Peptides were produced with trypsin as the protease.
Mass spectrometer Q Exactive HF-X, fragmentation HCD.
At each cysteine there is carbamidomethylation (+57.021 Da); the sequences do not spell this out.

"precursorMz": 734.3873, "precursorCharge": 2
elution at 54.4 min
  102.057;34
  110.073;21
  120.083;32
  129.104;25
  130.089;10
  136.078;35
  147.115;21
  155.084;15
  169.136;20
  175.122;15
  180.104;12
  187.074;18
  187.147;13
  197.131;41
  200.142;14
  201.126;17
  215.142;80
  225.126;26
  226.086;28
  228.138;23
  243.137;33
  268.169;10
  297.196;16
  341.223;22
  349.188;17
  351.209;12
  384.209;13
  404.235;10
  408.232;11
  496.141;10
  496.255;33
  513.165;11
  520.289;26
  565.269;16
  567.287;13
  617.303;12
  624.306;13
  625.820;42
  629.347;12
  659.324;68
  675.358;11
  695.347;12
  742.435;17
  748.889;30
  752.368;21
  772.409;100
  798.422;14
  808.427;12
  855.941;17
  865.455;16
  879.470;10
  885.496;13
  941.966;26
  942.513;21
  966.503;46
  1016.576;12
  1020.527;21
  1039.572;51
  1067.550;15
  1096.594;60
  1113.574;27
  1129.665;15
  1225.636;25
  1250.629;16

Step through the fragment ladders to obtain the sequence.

Neutral precursor mass: 1466.760 Da, from m/z 734.3873 at charge 2+.

y ions: C-terminus first, starting mass water plus a proton (19.018):
y1 175.122: +156.104 = R
y3 349.188: +174.066 = possibly S + S
y4 496.255: +147.067 = F
y5 659.324: +163.069 = Y
y6 772.409: +113.085 = L/I
y7 885.496: +113.087 = L/I
y8 942.513: +57.017 = G
y9 1039.572: +97.059 = P
y10 1096.594: +57.022 = G
y11 1225.636: +129.042 = E
Whole peptide (MH+) minus the last y ion: 242.13 = a gap (could be E + L/I, or K + N, in either order)

So far the sequence reads <242.13>EGPGLLYF<174.066>R, with masses in place of the unread parts. L = Leu or Ile.

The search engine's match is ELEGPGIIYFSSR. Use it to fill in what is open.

EL accounts for the 242.13 gap (calc. 242.127).
SS accounts for the 174.066 gap (calc. 174.064).
Whole peptide: calculated 1466.741 Da, measured 1466.760.

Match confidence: 0.99
Peak assignments:
- y6, 772.409
- a2, 215.142
- y5, 659.324
- y10, 1096.594
- y9, 1039.572
- imm. Y, 136.078
- a1, 102.057
- b2, 243.137
- y4, 496.255
- imm. F, 120.083
- b2-18, 225.126
- y9^2, 520.289
- y11, 1225.636
- y8, 942.513
- EG internal, 187.074
- y3, 349.188
- b6-18, 565.269
- GP internal, 155.084
- y1, 175.122
- y7, 885.496
- PGI internal, 268.169